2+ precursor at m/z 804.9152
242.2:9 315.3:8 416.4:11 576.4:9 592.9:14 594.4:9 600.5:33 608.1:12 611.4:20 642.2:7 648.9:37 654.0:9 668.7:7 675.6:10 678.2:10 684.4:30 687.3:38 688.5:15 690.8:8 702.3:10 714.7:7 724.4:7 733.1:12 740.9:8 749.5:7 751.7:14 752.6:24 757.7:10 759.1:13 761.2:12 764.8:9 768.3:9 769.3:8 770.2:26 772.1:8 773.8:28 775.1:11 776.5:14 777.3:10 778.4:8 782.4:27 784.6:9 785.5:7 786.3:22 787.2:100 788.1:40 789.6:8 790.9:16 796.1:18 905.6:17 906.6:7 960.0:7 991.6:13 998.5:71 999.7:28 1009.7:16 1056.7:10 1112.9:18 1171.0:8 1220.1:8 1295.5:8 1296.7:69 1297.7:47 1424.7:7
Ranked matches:
#1 (+57.02)-SPAPSNPTLSPSTPAK: weak, 45%
#2 anything else: weak, 55%
Peak annotations: y10 998.5, y13 1296.7, y13 isotope 1297.7, y7 687.3, y13++ 648.9, y6 600.5, y14++ 684.4, y10 isotope 999.7, b6 611.4, p-H2O++ 796.1, y11 1112.9, b9-NH3 905.6, b10 1009.7, b10-H2O 991.6, y15++ 733.1, y4 416.4, b6-NH3 594.4, b2 242.2, y3 315.3, b9-NH3 isotope 906.6

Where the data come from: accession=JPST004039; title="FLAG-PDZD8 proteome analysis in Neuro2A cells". The sample analysed here came from Mus musculus. The protein sample was treated with trypsin for digestion. MS/MS acquired on LTQ Orbitrap. Low-resolution MS/MS; allow 0.5 m/z on fragment masses.